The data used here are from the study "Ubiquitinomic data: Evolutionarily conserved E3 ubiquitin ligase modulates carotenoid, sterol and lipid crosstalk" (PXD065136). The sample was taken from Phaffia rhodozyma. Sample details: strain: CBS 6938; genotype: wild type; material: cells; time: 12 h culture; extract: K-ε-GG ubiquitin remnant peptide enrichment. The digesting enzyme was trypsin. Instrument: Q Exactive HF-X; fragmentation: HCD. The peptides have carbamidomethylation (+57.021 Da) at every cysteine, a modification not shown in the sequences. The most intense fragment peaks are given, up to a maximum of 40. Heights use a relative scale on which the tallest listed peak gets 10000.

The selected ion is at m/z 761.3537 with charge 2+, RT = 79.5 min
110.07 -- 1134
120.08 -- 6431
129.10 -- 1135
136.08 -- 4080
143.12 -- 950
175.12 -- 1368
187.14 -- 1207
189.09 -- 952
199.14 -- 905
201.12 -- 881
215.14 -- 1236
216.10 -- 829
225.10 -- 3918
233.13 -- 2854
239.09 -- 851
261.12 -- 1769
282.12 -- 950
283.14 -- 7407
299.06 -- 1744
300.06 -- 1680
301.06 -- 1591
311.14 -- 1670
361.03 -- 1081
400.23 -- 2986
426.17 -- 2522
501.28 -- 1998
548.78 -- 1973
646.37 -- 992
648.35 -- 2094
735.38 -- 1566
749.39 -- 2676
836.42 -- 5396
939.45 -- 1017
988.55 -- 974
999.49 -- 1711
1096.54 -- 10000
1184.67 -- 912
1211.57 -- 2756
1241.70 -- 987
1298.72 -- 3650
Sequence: FYDPYSTFTPQR
Est. probability: 99%
Modifications: none
Calculated mass: 1520.6936 Da
Precursor error: -0.5 ppm
Explained intensity: 67%
Backbone bonds with an ion: 9 of 11
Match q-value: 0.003
Protein: RNA polymerase II degradation factor 1 (A0A0F7SML3)
Location: 709-720
Taxon: Phaffia rhodozyma
Neutral mass: 1520.693 Da
Termini: one end was not made by the enzyme
Explained peaks: y1 at 175.12; y3 at 400.23; y4 at 501.28; y5 at 648.35; y6 at 749.39; y7 at 836.42; y8 at 999.49; y9 at 1096.54; y9^2 at 548.78; y10 at 1211.57; b2 at 311.14; b3 at 426.17; a2 at 283.14; internal ST at 189.09; internal PY-CO at 233.13; internal PY at 261.12; immonium F at 120.08; immonium Y at 136.08